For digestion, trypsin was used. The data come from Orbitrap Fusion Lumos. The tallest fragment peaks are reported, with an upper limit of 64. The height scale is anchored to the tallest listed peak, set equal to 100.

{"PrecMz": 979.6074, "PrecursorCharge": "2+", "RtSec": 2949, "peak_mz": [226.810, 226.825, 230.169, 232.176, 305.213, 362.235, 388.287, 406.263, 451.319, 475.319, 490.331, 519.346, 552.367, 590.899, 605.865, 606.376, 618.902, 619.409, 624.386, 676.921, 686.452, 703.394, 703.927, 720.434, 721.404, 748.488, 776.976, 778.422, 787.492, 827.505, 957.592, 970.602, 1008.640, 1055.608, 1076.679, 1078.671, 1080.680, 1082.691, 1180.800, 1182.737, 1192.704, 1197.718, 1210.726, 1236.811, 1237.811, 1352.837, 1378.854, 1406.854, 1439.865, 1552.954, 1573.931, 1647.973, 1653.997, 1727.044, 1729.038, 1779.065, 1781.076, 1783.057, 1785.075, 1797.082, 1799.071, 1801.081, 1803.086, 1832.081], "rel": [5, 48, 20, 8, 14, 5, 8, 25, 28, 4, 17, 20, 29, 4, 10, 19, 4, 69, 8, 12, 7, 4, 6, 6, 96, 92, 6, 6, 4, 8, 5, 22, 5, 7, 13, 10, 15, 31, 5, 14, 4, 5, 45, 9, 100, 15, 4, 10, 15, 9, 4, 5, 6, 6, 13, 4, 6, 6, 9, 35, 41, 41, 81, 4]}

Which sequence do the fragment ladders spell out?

Taking the precursor at m/z 979.6074 with its charge of 2+, we get a neutral mass of 1957.200 Da.

Reading from the C-terminal end, the y series starts at water plus a proton (19.018):
y1 451.319: +432.301 = K(+304.21)
y2 552.367: +101.048 = T
y4 748.488: +196.121 = a gap, perhaps P + V
y5 1180.800: +432.312 = K(+304.21)
y6 1237.811: +57.011 = G
y7 1352.837: +115.026 = possibly D
y8 1439.865: +87.028 = S
y9 1552.954: +113.089 = L/I
What is left from the last y ion to MH+: 405.25 = T with the terminal +304.21

With a proton (1.007) as the starting point, the b ladder from the N-terminus reads:
b1 406.263: +405.256 = T with the terminal +304.21
b2 519.346: +113.083 = L/I
b3 606.376: +87.030 = S
b4 721.404: +115.028 = possibly D
b5 778.422: +57.018 = G
b6 1210.726: +432.304 = K(+304.21)
b8 1406.854: +196.128 = a gap, perhaps P + V
Remainder from the last b ion to MH+ minus water: 533.34 = a gap, perhaps K(+304.21) + T

So far the sequence reads (+304.21)-TLS{115.028}GK(+304.21){196.128}TK(+304.21), with masses in place of the unread parts. Mass does not tell L from I, so L stands for either.

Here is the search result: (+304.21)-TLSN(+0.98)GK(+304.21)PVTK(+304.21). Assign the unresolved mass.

Gap 115.028 -> N(+0.98) (115.027)
Gap 196.128 -> PV (196.121)
Its calculated mass is 1957.203 Da, and the precursor gives 1957.200.

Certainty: high, 99%
Annotated peaks: tag ion at 305.21, b1 at 406.26, y1 at 451.32, int GK(+304.21) at 490.33, b2 at 519.35, y2 at 552.37, y5++ at 590.90, b6++ at 605.87, b3 at 606.38, y6++ at 619.41, y7++ at 676.92, int GK(+304.21)PV at 686.45, b4-H2O at 703.39, b8++ at 703.93, y8++ at 720.43, b4 at 721.40, y4 at 748.49, y9++ at 776.98, b5 at 778.42, p-H2O++ at 970.60, y5 at 1180.80, a6 at 1182.74, b6 at 1210.73, y6 at 1237.81, y7 at 1352.84, a8 at 1378.85, b8 at 1406.85, y8 at 1439.87, y9 at 1552.95